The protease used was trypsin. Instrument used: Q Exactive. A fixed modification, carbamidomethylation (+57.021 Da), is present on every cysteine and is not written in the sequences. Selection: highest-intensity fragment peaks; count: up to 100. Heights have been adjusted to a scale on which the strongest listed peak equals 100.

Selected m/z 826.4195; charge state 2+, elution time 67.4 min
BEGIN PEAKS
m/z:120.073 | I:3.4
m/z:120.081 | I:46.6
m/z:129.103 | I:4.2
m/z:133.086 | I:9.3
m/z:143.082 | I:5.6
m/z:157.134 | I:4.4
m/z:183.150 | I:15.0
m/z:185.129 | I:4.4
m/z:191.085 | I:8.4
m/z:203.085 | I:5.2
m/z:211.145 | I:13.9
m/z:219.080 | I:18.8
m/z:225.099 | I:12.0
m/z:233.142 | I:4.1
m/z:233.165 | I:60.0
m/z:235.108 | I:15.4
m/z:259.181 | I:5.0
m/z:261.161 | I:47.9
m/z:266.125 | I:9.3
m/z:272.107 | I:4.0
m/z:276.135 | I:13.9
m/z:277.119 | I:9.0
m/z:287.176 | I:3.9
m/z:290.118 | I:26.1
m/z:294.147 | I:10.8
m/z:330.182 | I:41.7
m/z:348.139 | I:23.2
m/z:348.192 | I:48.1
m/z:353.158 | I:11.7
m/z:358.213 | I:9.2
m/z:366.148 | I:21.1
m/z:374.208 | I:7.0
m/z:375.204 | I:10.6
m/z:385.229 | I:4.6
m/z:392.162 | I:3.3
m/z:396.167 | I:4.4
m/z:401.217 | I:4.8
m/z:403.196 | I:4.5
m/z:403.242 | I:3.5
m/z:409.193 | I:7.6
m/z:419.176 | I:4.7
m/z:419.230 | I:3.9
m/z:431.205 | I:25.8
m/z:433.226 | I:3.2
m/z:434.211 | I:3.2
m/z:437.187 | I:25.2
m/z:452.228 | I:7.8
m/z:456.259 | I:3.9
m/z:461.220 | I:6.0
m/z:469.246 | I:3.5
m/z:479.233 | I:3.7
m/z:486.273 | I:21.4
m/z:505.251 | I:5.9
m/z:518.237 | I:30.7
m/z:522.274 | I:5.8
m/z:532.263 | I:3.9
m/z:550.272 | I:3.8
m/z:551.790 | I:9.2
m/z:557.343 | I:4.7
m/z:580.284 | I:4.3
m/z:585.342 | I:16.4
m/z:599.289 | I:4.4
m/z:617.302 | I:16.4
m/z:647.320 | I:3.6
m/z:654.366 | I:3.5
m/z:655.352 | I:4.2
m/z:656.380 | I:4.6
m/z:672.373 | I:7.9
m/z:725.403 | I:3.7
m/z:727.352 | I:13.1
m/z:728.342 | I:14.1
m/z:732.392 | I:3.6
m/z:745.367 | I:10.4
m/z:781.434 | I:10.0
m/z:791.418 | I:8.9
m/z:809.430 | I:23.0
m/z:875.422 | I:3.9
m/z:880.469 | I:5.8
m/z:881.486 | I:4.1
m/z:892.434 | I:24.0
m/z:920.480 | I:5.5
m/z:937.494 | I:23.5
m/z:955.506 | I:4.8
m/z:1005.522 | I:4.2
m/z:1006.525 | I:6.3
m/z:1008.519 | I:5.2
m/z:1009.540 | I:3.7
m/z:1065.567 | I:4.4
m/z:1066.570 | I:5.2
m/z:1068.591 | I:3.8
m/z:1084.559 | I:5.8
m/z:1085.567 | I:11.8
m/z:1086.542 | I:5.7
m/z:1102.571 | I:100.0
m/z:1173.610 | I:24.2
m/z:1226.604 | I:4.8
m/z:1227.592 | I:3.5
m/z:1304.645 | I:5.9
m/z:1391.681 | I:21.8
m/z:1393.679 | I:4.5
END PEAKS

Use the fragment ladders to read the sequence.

The neutral mass of the precursor (m/z 826.4195, 2+) is 1650.824 Da.

Starting from water plus a proton (19.018), the y series reads from the C-terminus:
y2 294.147: +275.129 = maybe F + Q, or K + M(+15.99); order not shown
y3 431.205: +137.058 = H
y4 518.237: +87.032 = S
y5 617.302: +99.065 = V
y6 745.367: +128.065 = Q
y7 892.434: +147.067 = F
y8 1005.522: +113.088 = L/I
y9 1102.571: +97.049 = P
y10 1173.610: +71.039 = A
y11 1304.645: +131.035 = M
y12 1391.681: +87.036 = S
Final y -> MH+: 260.15 = maybe F + L/I; order not shown

The b ladder begins at 1.007 (a proton) and is read from the N-terminus:
b2 261.161: +260.154 = maybe F + L/I; order not shown
b3 348.192: +87.031 = S
b4 479.233: +131.041 = M
b5 550.272: +71.039 = A
b6 647.320: +97.048 = P

Putting the steps together: {260.154}SMAPLFQVSH{275.129}. This is not a full sequence. Any L could be I.

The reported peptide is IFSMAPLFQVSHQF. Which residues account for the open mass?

260.154: IF, 260.152 by calculation
275.129: QF, 275.127 by calculation
Whole peptide: calculated 1650.823 Da, measured 1650.824.

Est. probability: 0.99
Assigned peaks: y2 294.147 | y3 431.205 | y4 518.237 | y5 617.302 | y6 745.367 | y7 892.434 | y8 1005.522 | y9 1102.571 | y9^2+ 551.790 | y10 1173.610 | y11 1304.645 | y12 1391.681 | b2 261.161 | b3 348.192 | b4 479.233 | b5 550.272 | b6 647.320 | y2-H2O 276.135 | y2-NH3 277.119 | y6-H2O 727.352 | y6-NH3 728.342 | y9-H2O 1084.559 | b3-H2O 330.182 | b4-H2O 461.220 | b5-H2O 532.263 | a2 233.165 | a5 522.274 | PL-CO internal 183.150 | SM-CO internal 191.085 | MA internal 203.085 | PL internal 211.145 | SM internal 219.080 | SH internal 225.099 | FS internal 235.108 | HQ internal 266.125 | SMA-H2O internal 272.107 | SMA internal 290.118 | FSM-H2O internal 348.139 | SHQ internal 353.158 | PLF internal 358.213 | FSM internal 366.148 | FQV internal 375.204 | FSMA internal 437.187 | QVSH internal 452.228 | PLFQ internal 486.273 | PLFQV internal 585.342 | PLFQVS internal 672.373 | immonium F 120.081